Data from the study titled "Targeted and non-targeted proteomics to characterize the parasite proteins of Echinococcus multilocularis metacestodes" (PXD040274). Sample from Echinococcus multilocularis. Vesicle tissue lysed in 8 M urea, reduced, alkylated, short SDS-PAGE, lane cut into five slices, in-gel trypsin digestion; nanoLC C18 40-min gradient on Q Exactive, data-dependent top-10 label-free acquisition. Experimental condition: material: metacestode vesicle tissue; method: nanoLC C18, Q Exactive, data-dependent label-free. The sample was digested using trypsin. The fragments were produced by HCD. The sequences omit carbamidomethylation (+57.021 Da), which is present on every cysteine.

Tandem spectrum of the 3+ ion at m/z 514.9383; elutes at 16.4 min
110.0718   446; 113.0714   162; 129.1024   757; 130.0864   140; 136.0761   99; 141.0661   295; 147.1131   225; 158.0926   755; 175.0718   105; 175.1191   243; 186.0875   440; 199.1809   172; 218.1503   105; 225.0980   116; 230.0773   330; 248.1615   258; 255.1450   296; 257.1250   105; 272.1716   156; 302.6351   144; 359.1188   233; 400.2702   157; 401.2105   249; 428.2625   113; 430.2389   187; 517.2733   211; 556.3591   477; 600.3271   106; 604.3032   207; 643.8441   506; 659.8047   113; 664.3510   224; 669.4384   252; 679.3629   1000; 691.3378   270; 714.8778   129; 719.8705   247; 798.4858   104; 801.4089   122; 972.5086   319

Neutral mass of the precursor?
1541.793 Da, where the mass equals 3 times (m/z − 1.00728).

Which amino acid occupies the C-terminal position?
Arginine, symbol R.

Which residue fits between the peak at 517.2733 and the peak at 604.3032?
The spacing comes out at 87.0299. That corresponds to serine (S), residue mass 87.0320.

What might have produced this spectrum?
NAASARPAISSSSAPR [high, 99%]

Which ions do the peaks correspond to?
{"175.1191": "y1 +R", "272.1716": "y2 +P", "430.2389": "y4 +SA", "517.2733": "y5 +S", "604.3032": "y6 +S", "691.3378": "y7 +S", "972.5086": "y10 +PAI", "600.3271": "y12²⁺ +AR", "643.8441": "y13²⁺ +S", "679.3629": "y14²⁺ +A", "714.8778": "y15²⁺ +A", "186.0875": "b2 +NA", "257.1250": "b3 +A", "255.1450": "y2-NH3", "158.0926": "a2", "175.0718": "internal-SS"}

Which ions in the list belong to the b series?
b2 and b3.

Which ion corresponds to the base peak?
The signal at m/z 679.3629 corresponds to y14²⁺, namely the last 14 residues (ASARPAISSSSAPR), charge 2+.

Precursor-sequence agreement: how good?
Since the calculated m/z is 514.9376, the error works out to +1.3 ppm.